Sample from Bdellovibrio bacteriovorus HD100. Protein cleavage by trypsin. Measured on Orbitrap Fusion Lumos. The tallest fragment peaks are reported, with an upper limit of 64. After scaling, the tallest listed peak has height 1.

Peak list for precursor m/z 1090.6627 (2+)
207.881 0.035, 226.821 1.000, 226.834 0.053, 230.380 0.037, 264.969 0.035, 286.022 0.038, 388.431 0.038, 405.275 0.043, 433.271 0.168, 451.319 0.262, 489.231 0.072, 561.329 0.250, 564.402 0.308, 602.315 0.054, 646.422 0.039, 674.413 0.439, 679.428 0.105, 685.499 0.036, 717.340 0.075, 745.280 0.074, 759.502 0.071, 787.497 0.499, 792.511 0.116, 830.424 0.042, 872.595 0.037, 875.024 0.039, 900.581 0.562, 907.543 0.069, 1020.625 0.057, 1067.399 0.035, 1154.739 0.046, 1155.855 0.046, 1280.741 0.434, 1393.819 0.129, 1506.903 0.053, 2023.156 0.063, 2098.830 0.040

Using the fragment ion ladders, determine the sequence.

Precursor (2+) at m/z 1090.6627: neutral mass 2179.311 Da.

y ladder from the C-terminus, baseline water + proton = 19.018:
y1 451.319: +432.301 = K(+304.21)
y2 564.402: +113.083 = L/I
y3 679.428: +115.026 = D
y4 792.511: +113.083 = L/I
y5 907.543: +115.032 = D
y6 1020.625: +113.082 = L/I
y8 1280.741: +260.116 = maybe L/I + M(+15.99), or P + Y; order not shown
y9 1393.819: +113.078 = L/I
y10 1506.903: +113.084 = L/I
From the last y ion up to MH+: 673.42 = a gap, left open

b series | from N-terminus | start H+ (1.007):
b1 433.271: +432.264 = Q with the terminal +304.21
b2 561.329: +128.058 = Q
b3 674.413: +113.084 = L/I
b4 787.497: +113.084 = L/I
b5 900.581: +113.084 = L/I

From these steps alone: (+304.21)-QQLLL{260.116}LDLDLK(+304.21). Each L may be isoleucine.

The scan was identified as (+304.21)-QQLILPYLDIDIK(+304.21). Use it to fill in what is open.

PY accounts for the 260.116 gap (calc. 260.116).
Whole peptide: calculated 2179.311 Da, measured 2179.311.

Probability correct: 0.99
Fragment ions:
- a1, 405.275
- b1, 433.271
- y1, 451.319
- int. PYLD, 489.231
- b2, 561.329
- y2, 564.402
- int. PYLDI, 602.315
- a3, 646.422
- b3, 674.413
- y3, 679.428
- int. PYLDID, 717.340
- a4, 759.502
- b4, 787.497
- y4, 792.511
- b5, 900.581
- y5, 907.543
- y6, 1020.625
- y8, 1280.741
- y9, 1393.819
- y10, 1506.903